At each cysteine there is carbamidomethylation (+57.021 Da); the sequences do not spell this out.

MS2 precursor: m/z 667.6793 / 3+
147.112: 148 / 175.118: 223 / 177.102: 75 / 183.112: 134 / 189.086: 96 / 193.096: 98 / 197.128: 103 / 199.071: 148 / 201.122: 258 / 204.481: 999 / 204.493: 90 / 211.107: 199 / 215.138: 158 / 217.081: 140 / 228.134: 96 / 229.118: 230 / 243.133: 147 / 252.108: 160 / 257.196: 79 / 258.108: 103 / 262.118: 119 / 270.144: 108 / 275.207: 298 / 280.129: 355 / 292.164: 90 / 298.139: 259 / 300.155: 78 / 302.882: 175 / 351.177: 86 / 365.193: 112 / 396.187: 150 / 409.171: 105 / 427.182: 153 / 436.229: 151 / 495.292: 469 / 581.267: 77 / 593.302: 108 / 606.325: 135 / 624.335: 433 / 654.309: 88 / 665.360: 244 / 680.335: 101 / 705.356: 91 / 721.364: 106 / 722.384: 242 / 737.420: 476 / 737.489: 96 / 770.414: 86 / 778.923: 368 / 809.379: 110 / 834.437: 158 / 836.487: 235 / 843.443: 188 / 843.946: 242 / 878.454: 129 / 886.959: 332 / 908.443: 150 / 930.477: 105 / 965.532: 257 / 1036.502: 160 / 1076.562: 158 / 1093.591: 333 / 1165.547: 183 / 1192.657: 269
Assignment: [Formyl]-LSSELNHVQEVLEGYKK, highly likely
Molecular formula: C88H141N23O30
Calculated mass: 2000.0215 Da
Matched intensity: 72%
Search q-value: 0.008
Residues the ladder does not order: G14-Y15
Labelled peaks: 147.112: y1, 275.207: y2, 495.292: y4, 624.335: y5, 737.420: y6, 836.487: y7, 965.532: y8, 1093.591: y9, 1192.657: y10, 665.360: y11²⁺, 722.384: y12²⁺, 778.923: y13²⁺, 843.443: y14²⁺, 886.959: y15²⁺, 930.477: y16²⁺, 229.118: b2, 809.379: b7, 908.443: b8, 1036.502: b9, 1165.547: b10, 257.196: y2-H2O, 606.325: y5-H2O, 1076.562: y9-NH3, 770.414: y13-NH3²⁺, 834.437: y14-H2O²⁺, 878.454: y15-NH3²⁺, 211.107: b2-H2O, 298.139: b3-H2O, 427.182: b4-H2O, 654.309: b6-H2O, 396.187: b7-H2O²⁺, 201.122: a2, 189.086: internal-SE-CO, 199.071: internal-SE-H2O, 215.138: internal-EL-CO, 217.081: internal-SE, 228.134: internal-LN, 243.133: internal-EL, 252.108: internal-NH, 258.108: internal-QE, 292.164: internal-YK, 300.155: internal-LEG, 351.177: internal-NHV, 365.193: internal-LNH, 843.946: y14²⁺ iso1

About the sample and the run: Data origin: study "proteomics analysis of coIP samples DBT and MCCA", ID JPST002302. The origin of the sample is Mus musculus. Experimental condition: treatment: anti-MCCA antibody pull-down. Digest: trypsin. Data were collected with HCD fragmentation on Q Exactive.